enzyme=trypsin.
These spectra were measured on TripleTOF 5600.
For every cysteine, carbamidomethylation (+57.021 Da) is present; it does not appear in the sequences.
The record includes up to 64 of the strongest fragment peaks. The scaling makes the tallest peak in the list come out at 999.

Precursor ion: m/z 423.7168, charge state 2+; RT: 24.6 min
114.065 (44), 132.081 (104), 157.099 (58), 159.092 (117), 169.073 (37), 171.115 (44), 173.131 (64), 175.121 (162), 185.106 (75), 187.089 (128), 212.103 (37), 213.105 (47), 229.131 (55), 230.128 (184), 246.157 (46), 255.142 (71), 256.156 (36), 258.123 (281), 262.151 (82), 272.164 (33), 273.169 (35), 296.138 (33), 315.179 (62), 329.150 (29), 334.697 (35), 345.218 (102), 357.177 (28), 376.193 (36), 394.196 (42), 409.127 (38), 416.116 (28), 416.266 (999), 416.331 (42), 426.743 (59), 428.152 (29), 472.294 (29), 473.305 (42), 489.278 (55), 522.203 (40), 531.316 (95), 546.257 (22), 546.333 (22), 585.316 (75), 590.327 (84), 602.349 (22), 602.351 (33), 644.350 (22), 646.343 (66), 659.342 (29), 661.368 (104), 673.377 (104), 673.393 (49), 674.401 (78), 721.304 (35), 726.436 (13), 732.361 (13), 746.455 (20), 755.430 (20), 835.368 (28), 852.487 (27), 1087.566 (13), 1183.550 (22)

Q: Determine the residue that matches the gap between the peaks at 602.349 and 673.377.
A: Taking the difference yields 71.028, in agreement with alanine (A), residue mass 71.037.

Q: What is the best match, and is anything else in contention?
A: [+42.0106]-MAWAVAR (high, 99%)

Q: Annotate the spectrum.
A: y_1 175.121, y_2 246.157, y_3 345.218, y_4 416.266, y_5 602.349, y_6 673.377, y_2-17 229.131, y_5-17 585.316, W immonium 159.092

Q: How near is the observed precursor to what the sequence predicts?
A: Expected m/z 423.7182; deviation -3.2 ppm.

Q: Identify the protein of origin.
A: Interferon regulatory factor 7 (Irf7, F6TQ89), residues 1 to 7.

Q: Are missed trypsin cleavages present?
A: No site was missed.